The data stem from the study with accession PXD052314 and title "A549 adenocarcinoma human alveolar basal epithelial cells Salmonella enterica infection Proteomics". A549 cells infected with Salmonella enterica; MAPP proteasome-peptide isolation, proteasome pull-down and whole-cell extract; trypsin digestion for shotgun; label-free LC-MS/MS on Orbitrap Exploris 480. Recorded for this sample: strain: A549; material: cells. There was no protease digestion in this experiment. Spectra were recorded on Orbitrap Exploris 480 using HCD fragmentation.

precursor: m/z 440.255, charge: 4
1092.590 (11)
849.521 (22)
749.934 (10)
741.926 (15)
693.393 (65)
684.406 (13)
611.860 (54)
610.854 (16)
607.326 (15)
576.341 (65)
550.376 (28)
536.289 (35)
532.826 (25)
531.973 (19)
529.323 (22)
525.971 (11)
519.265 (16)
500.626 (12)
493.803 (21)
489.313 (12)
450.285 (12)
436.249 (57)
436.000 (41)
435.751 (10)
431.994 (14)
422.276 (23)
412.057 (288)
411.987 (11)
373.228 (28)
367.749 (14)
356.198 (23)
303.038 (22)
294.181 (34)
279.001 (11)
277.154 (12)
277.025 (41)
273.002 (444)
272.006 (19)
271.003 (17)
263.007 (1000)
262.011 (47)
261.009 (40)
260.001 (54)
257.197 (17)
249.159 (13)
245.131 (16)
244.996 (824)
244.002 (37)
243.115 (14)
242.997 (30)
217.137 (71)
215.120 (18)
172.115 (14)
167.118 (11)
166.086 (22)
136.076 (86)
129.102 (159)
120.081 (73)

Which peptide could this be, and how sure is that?
KMIYASSKDAIKKKF (0.99)

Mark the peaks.
mz,ion
120.081,immonium F
136.076,immonium Y
166.086,y1
243.115,b2-NH3
277.154,y2-NH3
294.181,y2
356.198,b3-NH3
367.749,y6++
373.228,b3
422.276,y3
435.751,precursor-H2O++++
436.000,precursor-NH3++++
436.249,precursor-NH3++++ iso1
489.313,y8++
519.265,b4-NH3
532.826,y9++
536.289,b4
550.376,y4
576.341,y10++
607.326,b5
611.860,y11++
693.393,y12++
749.934,y13++
849.521,y7

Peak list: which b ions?
b3, b4 and b5.

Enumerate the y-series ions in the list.
y1, y2, y3, y4, y6, y7, y8, y9, y10, y11, y12 and y13.

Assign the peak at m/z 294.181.
What appears at m/z 294.181 is y2, namely the last 2 residues (KF), charge 1+.

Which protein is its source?
Destrin (DSTN, P60981, Homo sapiens), residues 114 to 128; it is shared, with other genes numbering 1.